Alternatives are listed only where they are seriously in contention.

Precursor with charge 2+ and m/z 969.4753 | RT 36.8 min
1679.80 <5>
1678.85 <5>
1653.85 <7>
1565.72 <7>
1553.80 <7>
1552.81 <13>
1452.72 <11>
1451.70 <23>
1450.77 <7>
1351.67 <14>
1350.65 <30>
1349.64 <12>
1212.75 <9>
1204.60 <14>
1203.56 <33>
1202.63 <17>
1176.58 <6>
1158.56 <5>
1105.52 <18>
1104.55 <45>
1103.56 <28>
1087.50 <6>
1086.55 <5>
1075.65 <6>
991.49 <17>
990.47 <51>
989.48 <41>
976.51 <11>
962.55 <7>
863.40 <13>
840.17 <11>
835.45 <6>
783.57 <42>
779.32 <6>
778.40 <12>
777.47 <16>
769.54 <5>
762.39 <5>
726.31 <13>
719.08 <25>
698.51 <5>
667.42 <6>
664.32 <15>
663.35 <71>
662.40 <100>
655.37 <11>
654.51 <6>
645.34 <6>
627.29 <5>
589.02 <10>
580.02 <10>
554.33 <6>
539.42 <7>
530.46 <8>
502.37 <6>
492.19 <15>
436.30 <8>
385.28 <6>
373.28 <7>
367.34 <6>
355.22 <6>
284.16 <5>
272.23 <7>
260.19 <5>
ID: (-17.03)-QQHDYAHITVMEELIK (confident)
Mods: cyclisation to pyroglutamate on the N-terminus | Elemental formula: C86H132N22O27S | Intensity explained: 27% | Backbone bonds with an ion: 10 of 15 | Residues whose order the peaks leave open: Q1-D4, M11-E12, I15-K16
Annotated peaks:
1679.80 <5> (b14 iso1)
1678.85 <5> (b14)
1653.85 <7> (?)
1565.72 <7> (b13)
1553.80 <7> (?)
1552.81 <13> (?)
1452.72 <11> (?)
1451.70 <23> (?)
1450.77 <7> (?)
1351.67 <14> (?)
1350.65 <30> (?)
1349.64 <12> (?)
1212.75 <9> (y10)
1204.60 <14> (?)
1203.56 <33> (?)
1202.63 <17> (?)
1176.58 <6> (b10)
1158.56 <5> (b10-H2O)
1105.52 <18> (?)
1104.55 <45> (?)
1103.56 <28> (?)
1087.50 <6> (?)
1086.55 <5> (?)
1075.65 <6> (y9)
991.49 <17> (?)
990.47 <51> (?)
989.48 <41> (?)
976.51 <11> (b8)
962.55 <7> (y8)
863.40 <13> (b7)
840.17 <11> (b14 2+)
835.45 <6> (a7)
783.57 <42> (b13 2+)
779.32 <6> (?)
778.40 <12> (?)
777.47 <16> (?)
769.54 <5> (?)
762.39 <5> (y6)
726.31 <13> (b6)
719.08 <25> (b12 2+)
698.51 <5> (a6)
667.42 <6> (?)
664.32 <15> (?)
663.35 <71> (?)
662.40 <100> (?)
655.37 <11> (b5)
654.51 <6> (?)
645.34 <6> (?)
627.29 <5> (a5)
589.02 <10> (b10 2+)
580.02 <10> (?)
554.33 <6> (?)
539.42 <7> (b9 2+)
530.46 <8> (?)
502.37 <6> (y4)
492.19 <15> (b4)
436.30 <8> (?)
385.28 <6> (?)
373.28 <7> (y3)
367.34 <6> (?)
355.22 <6> (y3-H2O)
284.16 <5> (?)
272.23 <7> (?)
260.19 <5> (y2)

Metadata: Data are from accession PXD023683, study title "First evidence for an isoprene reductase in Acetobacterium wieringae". An anaerobic enrichment culture dominated by Acetobacterium wieringae (with a minor Comamonas sp.) was grown on H2/bicarbonate with or without isoprene to find proteins involved in isoprene reduction to methylbutene. Label-free comparative metaproteomics of replicate cultures from both conditions was combined with metagenome-assembled genomes. Sample conditions: organism: enrichment culture (Acetobacterium wieringae and Comamonas sp.); material: cells; medium: H2/bicarbonate minimal medium; treatment: isoprene; time: 10 days. The proteins had been digested by trypsin. Which instrument and fragmentation? Orbitrap Fusion Lumos and HCD. Fragment masses are of low resolution, good to about 0.5 m/z.